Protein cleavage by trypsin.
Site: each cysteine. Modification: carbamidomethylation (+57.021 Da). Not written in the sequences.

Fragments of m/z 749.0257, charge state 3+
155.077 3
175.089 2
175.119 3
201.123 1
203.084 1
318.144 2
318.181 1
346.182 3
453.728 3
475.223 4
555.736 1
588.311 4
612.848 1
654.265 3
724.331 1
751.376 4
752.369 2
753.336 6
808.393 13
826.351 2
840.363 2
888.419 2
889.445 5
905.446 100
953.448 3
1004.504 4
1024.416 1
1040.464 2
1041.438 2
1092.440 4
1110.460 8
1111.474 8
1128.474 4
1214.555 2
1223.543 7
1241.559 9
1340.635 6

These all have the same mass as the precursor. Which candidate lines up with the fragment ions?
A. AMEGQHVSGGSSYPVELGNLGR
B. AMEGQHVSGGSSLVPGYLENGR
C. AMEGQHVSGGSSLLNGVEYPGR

Candidate B, AMEGQHVSGGSSLVPGYLENGR. Matched fragment ions of the b and y series: 7 for A, 16 for B and 9 for C.

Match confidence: 0.99
Peak labels: y1+ (175.119), y3+ (346.182), y4+ (475.223), y5+ (588.311), y6+ (751.376), y7+ (808.393), y8+ (905.446), y9+ (1004.504), b2+ (203.084), b6+ (654.265), b7+ (753.336), b8+ (840.363), b11+ (1041.438), b12+ (1128.474), b13+ (1241.559), b14+ (1340.635), y8-NH3+ (888.419), b11-NH3+ (1024.416), b12-H2O+ (1110.460), b12-H2O++ (555.736), b13-H2O+ (1223.543), a2+ (175.089), int(SL) (201.123), int(PGY) (318.144)